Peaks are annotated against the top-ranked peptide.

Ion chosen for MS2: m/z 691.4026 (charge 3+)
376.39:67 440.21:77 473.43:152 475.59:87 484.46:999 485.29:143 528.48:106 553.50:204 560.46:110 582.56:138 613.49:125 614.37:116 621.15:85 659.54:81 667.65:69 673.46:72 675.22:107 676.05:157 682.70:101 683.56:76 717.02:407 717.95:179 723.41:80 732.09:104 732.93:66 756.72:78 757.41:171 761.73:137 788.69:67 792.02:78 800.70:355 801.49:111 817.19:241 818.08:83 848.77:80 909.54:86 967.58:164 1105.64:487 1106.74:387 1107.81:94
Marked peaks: 376.39 -> y1 +K[TMT6plex] | 473.43 -> y2 +P | 560.46 -> y3 +S | 723.41 -> y4 +Y | 909.54 -> y5 +W | 1105.64 -> y7 +PV | 553.50 -> y7^2+ | 732.09 -> y8^2+ +K[TMT6plex] | 788.69 -> y9^2+ +L | 817.19 -> y10^2+ +G | 621.15 -> y12^3+ +EV | 440.21 -> b4 | 967.58 -> b7 +GLK[TMT6plex] | 484.46 -> b7^2+ | 582.56 -> b9^2+ +PV | 757.41 -> b11^2+ +WY | 800.70 -> b12^2+ +S | 475.59 -> b7-18^2+ | 1106.74 -> y7 M+1
Sequence: NPEVGLK[TMT6plex]PVWYSPK[TMT6plex]
Confidence in the match: 99%
Runners-up: -
Formula: C93[13C]8H156N20[15N]2O24; Precursor error: -0.6 ppm; Cleavages seen: 10 of 13; Protein's organism: Homo sapiens; Observed mass: 2071.186 Da

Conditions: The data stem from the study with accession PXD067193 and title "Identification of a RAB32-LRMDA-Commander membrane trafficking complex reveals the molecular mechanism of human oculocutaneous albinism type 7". The sample derives from Homo sapiens. The study identifies LRMDA as a Commander (Retriever) binding protein that links Commander to RAB32, and tests its role in melanosome biogenesis and oculocutaneous albinism type 7. GFP-trap interactomes of GFP-LRMDA (wild type and point mutants) versus GFP in RPE1-hTERT cells, and of GFP-VPS26C in MNT1 melanocytes, were quantified with TMT multiplexed proteomics. The peptides come from proteins digested with trypsin. The peptide ions were fragmented by CID. Fragment masses are of low resolution, good to about 0.5 m/z.